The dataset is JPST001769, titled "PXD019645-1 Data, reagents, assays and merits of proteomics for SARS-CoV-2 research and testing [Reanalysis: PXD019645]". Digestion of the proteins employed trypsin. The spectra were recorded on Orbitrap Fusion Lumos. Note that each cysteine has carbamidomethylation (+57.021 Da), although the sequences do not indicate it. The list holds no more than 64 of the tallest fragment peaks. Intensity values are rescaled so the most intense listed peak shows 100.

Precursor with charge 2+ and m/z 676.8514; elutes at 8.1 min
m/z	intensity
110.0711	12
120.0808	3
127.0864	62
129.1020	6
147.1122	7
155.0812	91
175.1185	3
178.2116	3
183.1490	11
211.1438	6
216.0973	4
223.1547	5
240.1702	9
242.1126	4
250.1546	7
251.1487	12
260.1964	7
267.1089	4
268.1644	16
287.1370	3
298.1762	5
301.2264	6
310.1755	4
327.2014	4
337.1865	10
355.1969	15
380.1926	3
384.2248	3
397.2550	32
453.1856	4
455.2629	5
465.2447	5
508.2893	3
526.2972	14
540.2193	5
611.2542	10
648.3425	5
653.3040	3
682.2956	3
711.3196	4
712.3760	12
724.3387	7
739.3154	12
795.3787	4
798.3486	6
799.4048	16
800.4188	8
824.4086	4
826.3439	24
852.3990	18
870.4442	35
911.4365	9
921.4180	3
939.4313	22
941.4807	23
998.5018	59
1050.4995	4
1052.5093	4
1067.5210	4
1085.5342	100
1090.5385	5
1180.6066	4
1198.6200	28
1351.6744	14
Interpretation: GPLSGAASWEHIK
Assignment confidence: very strong
Modified residues: none; Formula: C61H93N17O18; Precursor mass error: -0.1 ppm; Bonds covered: 12 of 12; Observed mass: 1351.688 Da; Order not fixed by the main ion series: none
Peak identities:
110.07  Imm-H
127.09  a2
129.10  y1-H2O
147.11  y1
155.08  b2
183.15  internal-PL-CO
211.14  internal-PL
216.10  internal-SGA
223.15  internal-HI-CO
240.17  a3
250.15  b3-H2O
251.15  internal-HI
260.20  y2
267.11  internal-EH
268.16  b3
287.14  internal-SGAA
298.18  internal-PLS
327.20  a4
337.19  b4-H2O
355.20  b4
380.19  internal-EHI
397.26  y3
453.19  internal-WEH
465.24  b6-H2O
508.29  y4-H2O
526.30  y4
540.22  internal-SWEH
648.34  y12(2+)
712.38  y5
799.40  y6
870.44  y7
941.48  y8
998.50  y9
1067.52  y10-H2O
1085.53  y10
1180.61  y11-H2O
1198.62  y11